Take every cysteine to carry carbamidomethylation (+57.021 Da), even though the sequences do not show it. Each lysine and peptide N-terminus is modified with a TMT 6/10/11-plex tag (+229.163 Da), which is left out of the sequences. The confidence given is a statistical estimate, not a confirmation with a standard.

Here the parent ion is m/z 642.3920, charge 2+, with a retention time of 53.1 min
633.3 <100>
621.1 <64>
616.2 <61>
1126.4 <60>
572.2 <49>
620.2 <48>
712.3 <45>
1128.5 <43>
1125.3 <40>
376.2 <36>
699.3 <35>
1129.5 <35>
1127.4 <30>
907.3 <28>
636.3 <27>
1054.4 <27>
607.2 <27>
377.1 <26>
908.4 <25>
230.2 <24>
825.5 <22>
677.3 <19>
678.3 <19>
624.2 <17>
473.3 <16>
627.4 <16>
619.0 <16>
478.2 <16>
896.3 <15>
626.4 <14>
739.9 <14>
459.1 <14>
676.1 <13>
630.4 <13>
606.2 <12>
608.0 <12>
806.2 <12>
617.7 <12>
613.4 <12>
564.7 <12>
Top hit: FTYAPVK (0.80) or anything else (0.20)
Measured neutral mass: 1282.769 Da
Peak identities: 633.3 (precursor-H2O 2+), 572.2 (y(3)), 712.3 (b(4)), 376.2 (y(1)), 907.3 (y(6)), 377.1 (b(1)), 624.2 (b(3)-NH3), 478.2 (b(2)), 626.4 (y(4)-NH3), 613.4 (a(3))

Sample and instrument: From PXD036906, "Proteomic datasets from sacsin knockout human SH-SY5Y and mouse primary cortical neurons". The analysed material came from Mus musculus. Digest: trypsin. Fragmentation | CID. Fragment tolerance: 0.5 m/z.